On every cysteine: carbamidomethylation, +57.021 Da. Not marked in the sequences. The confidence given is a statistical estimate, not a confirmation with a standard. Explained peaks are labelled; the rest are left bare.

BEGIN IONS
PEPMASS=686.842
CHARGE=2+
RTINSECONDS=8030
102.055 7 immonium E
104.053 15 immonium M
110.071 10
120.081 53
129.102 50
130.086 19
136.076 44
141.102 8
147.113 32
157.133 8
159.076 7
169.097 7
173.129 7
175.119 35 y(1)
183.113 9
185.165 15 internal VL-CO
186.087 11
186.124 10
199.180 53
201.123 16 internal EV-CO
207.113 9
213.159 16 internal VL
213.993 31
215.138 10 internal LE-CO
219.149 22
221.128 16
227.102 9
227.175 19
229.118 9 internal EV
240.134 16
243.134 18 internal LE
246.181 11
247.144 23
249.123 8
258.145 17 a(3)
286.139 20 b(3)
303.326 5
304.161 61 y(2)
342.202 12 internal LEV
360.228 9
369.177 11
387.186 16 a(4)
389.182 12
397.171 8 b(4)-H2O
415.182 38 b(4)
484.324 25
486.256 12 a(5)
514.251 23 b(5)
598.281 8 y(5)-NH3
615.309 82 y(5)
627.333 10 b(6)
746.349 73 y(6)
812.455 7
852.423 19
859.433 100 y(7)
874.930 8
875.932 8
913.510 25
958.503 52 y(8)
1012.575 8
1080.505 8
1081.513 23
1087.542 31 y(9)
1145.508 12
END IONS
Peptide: N[Deamidated]GLEVLMPVDER
Confidence in the match: almost certain
Close rivals: none close
Modified residues: deamidation on N1; Molecular formula: C58H97N15O21S; Theoretical neutral mass: 1371.6704 Da; Share of listed intensity explained: 51%; Backbone bonds with an ion: 7 of 11; Precursor neutral mass: 1371.669 Da; Residues the ladder does not order: N1-L3, P8-D10

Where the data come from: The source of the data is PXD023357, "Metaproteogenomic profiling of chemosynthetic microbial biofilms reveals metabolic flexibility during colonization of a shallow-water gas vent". Experimental condition: organism: microbial mat metagenome (Epsilon- and Gammaproteobacteria); material: filamentous microbial biofilm; setting: shallow-water marine gas vent, about 3 m depth; extract: total protein, Laemmli buffer and urea, in-gel trypsin digest; method: label-free nanoLC-MS/MS, C18, Q Exactive HF, data-dependent acquisition. The peptides result from digestion with trypsin.